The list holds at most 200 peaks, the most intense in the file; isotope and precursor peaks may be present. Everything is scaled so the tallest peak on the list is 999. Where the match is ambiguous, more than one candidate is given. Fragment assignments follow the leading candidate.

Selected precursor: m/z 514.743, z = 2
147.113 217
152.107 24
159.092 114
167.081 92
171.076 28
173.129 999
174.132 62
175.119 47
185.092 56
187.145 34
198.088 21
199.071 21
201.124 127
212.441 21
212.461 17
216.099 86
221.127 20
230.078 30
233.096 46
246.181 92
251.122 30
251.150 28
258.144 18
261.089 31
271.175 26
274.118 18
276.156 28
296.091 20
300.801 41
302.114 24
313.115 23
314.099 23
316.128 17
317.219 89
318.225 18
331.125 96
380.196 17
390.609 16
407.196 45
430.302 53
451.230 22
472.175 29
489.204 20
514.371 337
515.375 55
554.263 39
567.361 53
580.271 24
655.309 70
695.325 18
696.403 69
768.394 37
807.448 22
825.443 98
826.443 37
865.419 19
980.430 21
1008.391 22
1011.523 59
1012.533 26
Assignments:
* 147.113 = y(1) +K
* 276.156 = y(2) +E
* 407.196 = y(3) +M
* 554.263 = y(4) +F
* 655.309 = y(5) +T
* 768.394 = y(6) +L
* 261.089 = b(2) +EM
* 258.144 = y(2)-H2O
* 233.096 = a(2)
Top hit: EMLTFMEK - 0.99
Mods: none
Elemental formula: C45H73N9O14S2
Calculated monoisotopic mass: 1027.4718 Da
Bond coverage: 6 of 7
Measured neutral mass: 1027.471 Da
Another precursor seems to contribute: SLTNDWEEHLAVK, 3+, precursor 514.59. Ions: b(2) 201.124, y(2) 246.181, y(3) 317.219, y(4) 430.302, y(5) 567.361, y(6) 696.403, y(7) 825.443, y(8) 1011.523

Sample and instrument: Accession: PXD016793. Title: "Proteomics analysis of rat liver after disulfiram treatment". Organism(s): Rattus norvegicus. The sample: strain: Sprague-Dawley; material: liver; treatment: disulfiram; dose: 100 mg/kg body weight; medium: standard diet; time: 12 weeks. Digestion protease: trypsin. Fragmentation by HCD; spectra measured on Q Exactive.